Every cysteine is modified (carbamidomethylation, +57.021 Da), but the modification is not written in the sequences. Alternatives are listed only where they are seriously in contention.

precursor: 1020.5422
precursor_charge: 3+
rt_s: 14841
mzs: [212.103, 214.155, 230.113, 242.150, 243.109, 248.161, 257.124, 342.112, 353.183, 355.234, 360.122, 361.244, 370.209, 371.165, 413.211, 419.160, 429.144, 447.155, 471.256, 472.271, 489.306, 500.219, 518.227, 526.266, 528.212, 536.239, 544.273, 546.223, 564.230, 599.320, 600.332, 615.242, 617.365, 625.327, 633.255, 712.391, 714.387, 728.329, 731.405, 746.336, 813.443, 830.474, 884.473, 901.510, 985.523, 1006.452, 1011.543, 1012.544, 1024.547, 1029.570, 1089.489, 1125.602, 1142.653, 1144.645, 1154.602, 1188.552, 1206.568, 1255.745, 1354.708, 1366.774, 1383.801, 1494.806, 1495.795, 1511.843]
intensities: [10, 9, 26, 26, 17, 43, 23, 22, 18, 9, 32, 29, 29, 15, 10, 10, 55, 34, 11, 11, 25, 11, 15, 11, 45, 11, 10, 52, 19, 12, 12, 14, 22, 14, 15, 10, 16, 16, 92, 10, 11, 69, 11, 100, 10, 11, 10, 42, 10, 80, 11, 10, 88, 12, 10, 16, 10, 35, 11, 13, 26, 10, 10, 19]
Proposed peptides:
#1 ETM[Oxidation]SVSLNQTVTQLQQLLQAVNQQLTK - 0.99
Modifications: oxidation on M3
Elemental formula: C129H223N37O46S
Precursor mass error: +2.6 ppm
From protein: Kinectin (KTN1, Q86UP2)
Precursor neutral mass: 3058.605 Da
Stretches of unproven order: E1-V5, S6-Q9, T10-V11, T12-L14, T26-K27
Explained peaks: 212.10 (QT-H2O internal) | 214.16 (QL-CO internal) | 230.11 (QT internal) | 242.15 (QL internal) | 243.11 (NQ internal) | 248.16 (y2) | 257.12 (QQ internal) | 355.23 (QLL internal) | 360.12 (b3-H2O) | 361.24 (y3) | 370.21 (QLQ internal) | 371.17 (NQQ internal) | 413.21 (QAVN internal) | 447.16 (b4-H2O) | 471.26 (TQLQ internal) | 489.31 (y4) | 536.24 (a5) | 546.22 (b5-H2O) | 564.23 (b5) | 600.33 (y5-NH3) | 617.37 (y5) | 633.26 (b6-H2O) | 731.41 (y6) | 746.34 (b7-H2O) | 813.44 (y7-NH3) | 830.47 (y7) | 901.51 (y8) | 1006.45 (b9) | 1012.54 (y9-NH3) | 1029.57 (y9) | 1089.49 (b10-H2O) | 1142.65 (y10) | 1188.55 (b11-H2O) | 1206.57 (b11) | 1255.75 (y11) | 1366.77 (y12-NH3) | 1383.80 (y12) | 1511.84 (y13)

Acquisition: Derived from Homo sapiens. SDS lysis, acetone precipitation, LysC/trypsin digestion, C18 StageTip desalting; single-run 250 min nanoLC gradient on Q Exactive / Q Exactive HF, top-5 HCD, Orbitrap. Recorded for this sample: material: cell line; strain: JHOS4. Protease: trypsin. Acquired with HCD fragmentation.